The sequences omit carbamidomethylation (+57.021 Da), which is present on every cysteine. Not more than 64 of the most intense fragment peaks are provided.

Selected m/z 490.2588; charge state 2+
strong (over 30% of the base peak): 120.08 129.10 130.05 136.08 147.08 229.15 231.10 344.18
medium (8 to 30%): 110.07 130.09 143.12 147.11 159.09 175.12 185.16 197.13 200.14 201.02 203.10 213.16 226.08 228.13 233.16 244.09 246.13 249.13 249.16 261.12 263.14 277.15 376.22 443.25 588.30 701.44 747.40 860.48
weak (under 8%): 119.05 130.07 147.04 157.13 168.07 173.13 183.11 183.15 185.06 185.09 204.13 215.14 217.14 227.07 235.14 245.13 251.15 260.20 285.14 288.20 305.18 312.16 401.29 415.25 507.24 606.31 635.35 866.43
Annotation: y1 +Q = 147.08, y2 +N = 261.12, b2 +TE = 231.10, b3 +L = 344.18, b4 +V = 443.25, b5 +Y = 606.31, y1-NH3 = 130.05, y2-NH3 = 244.09, b5-H2O = 588.30, a2 = 203.10, a4 = 415.25, int LVY = 376.22, immonium Y = 136.08
Interpretation: TELVYLNQ (prob. 98%)
Modified residues: none
Chemical formula: C44H70N10O15
Monoisotopic mass: 978.5022 Da
Matched intensity: 37%
Bonds covered: 6 of 7
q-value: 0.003
Organism: Tenebrio molitor

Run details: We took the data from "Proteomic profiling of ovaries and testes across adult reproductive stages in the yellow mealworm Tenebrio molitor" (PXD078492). The sample was obtained from Tenebrio molitor. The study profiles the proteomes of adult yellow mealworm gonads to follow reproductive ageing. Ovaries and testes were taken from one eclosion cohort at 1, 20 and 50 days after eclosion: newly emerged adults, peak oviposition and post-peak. Conditions of this sample: material: ovary; time: 1 days post-eclosion. The peptides come from proteins digested with trypsin. The instrument was Q Exactive HF, and the fragmentation method was HCD.